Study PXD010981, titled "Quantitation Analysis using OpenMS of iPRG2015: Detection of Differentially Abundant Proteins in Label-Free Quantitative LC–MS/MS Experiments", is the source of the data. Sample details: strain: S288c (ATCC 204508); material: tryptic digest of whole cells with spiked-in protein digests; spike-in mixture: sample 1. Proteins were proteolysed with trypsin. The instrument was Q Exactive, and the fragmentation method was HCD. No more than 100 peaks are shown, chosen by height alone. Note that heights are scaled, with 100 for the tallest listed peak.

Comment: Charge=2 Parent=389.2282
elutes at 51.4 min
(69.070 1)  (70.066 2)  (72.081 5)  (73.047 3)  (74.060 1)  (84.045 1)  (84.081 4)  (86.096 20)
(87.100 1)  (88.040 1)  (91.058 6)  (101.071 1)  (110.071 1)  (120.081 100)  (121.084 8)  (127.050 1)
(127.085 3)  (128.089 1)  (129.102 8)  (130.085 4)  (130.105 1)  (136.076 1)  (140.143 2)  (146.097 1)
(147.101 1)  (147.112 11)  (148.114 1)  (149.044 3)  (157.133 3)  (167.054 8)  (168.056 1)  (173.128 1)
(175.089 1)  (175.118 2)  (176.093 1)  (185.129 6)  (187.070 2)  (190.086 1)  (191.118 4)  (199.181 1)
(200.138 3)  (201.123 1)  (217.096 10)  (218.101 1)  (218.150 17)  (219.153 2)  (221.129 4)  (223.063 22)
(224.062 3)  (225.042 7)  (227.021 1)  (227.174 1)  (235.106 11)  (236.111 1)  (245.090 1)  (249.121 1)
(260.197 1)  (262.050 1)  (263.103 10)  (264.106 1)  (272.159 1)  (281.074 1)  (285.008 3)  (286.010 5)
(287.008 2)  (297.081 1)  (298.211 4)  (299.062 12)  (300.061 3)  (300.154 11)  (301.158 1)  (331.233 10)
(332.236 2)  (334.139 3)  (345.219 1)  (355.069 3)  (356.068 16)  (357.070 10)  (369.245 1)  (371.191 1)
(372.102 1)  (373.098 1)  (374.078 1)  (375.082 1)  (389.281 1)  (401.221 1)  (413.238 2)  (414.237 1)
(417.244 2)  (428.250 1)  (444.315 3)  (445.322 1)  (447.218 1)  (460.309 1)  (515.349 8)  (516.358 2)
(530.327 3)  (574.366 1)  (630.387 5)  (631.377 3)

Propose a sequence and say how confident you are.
{"FDAIIAK": "very high, 99%"}

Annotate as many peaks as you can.
immonium K-17 84.081
immonium L/I 86.096
immonium L/I isotope 87.100
immonium D 88.040
immonium F 120.081
immonium F isotope 121.084
y1-18 129.102
y1-17 130.085
y1-18 isotope 130.105
y1 147.112
y1 isotope 148.114
int(AI-28) 157.133
int(AI) 185.129
int(DA) 187.070
int(II-28) 199.181
y2-18 200.138
y2-17 201.123
y2 218.150
y2 isotope 219.153
int(II) 227.174
a2 235.106
a2 isotope 236.111
b2-18 245.090
b2 263.103
b2 isotope 264.106
int(AII) 298.211
int(DAI) 300.154
int(DAI) isotope 301.158
y3 331.233
y3 isotope 332.236
b3 334.139
int(DAII) 413.238
int(DAII) isotope 414.237
y4 444.315
y4 isotope 445.322
b4 447.218
y5 515.349
y6 630.387